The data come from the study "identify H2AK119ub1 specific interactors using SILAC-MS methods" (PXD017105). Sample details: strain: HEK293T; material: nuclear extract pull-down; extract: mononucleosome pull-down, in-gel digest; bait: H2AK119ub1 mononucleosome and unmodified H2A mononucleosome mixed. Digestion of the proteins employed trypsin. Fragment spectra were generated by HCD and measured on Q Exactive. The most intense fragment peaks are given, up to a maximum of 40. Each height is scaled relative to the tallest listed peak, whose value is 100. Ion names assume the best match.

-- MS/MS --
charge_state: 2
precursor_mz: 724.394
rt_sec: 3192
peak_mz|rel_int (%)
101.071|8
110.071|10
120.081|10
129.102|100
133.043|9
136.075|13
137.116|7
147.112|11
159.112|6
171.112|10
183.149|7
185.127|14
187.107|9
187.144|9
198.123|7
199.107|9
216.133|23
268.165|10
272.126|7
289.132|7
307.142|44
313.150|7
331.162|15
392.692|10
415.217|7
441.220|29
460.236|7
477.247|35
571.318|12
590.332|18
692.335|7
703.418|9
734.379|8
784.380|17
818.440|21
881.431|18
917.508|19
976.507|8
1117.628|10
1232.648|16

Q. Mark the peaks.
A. y(1) at 147.112; y(2) at 307.142; y(4) at 477.247; y(5) at 590.332; y(6) at 703.418; y(7) at 818.440; y(8) at 917.508; y(10) at 1117.628; y(11) at 1232.648; b(2) at 216.133; b(3) at 331.162; b(11) 2+ at 571.318; y(1)-H2O at 129.102; y(2)-H2O at 289.132; b(2)-H2O at 198.123; b(2)-NH3 at 199.107; b(3)-H2O at 313.150; internal-IG at 171.112; internal-DSLV at 415.217; immonium C(cam) at 133.043

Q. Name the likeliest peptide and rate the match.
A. SKDSLVDIIGIC[Carbamidomethyl]K
ID confidence: high

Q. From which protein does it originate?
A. Replication protein A 70 kDa DNA-binding subunit (RPA1, P27694), residues 312 to 324.

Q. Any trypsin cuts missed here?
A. Yes, 1; the enzyme did not cut after K2.